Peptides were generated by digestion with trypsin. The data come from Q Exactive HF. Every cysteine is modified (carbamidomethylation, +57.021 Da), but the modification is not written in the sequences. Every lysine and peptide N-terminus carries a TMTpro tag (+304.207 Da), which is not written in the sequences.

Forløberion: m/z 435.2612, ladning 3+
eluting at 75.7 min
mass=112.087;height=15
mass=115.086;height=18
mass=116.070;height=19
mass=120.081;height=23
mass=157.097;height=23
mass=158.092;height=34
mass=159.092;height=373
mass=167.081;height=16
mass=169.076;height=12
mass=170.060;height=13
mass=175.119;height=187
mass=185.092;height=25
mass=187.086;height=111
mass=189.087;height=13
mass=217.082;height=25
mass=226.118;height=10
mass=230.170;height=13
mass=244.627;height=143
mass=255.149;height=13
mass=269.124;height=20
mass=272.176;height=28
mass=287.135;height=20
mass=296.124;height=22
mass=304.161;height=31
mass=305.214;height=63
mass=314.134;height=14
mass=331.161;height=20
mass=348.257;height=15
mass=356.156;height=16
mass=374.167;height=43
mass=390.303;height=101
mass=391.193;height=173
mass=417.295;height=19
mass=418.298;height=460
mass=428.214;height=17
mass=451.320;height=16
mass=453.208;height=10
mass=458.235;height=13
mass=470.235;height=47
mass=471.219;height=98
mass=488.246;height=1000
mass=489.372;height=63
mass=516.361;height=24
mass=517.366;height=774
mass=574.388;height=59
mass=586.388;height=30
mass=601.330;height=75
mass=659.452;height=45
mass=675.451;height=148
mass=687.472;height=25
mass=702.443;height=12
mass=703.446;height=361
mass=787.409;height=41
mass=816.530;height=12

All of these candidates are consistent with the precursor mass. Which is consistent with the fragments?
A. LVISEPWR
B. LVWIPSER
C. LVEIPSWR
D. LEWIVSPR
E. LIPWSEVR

Selected: B, LVWIPSER. Compare the matched b and y ions: 4 for A, 11 for B, 4 for C, 3 for D and 2 for E.

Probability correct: 99%
Annotation:
y4	488.246
b2	517.366
b1	418.298
W immonium	159.092
b3	703.446
y1	175.119
y3	391.193
a3	675.451
y4^2+	244.627
a1	390.303
y4-NH3	471.219
y5	601.330
a2	489.372
cleaved tag	305.214
y4-H2O	470.235
y3-NH3	374.167
y6	787.409
y1-NH3	158.092
y2	304.161
int(SE)	217.082
int(PS)	185.092
int(PS-CO)	157.097
int(PSE-H2O)	296.124
y2-NH3	287.135
int(PS-H2O)	167.081
R-NH3 immonium	112.087
int(PSE)	314.134
int(SE-CO)	189.087
b4	816.530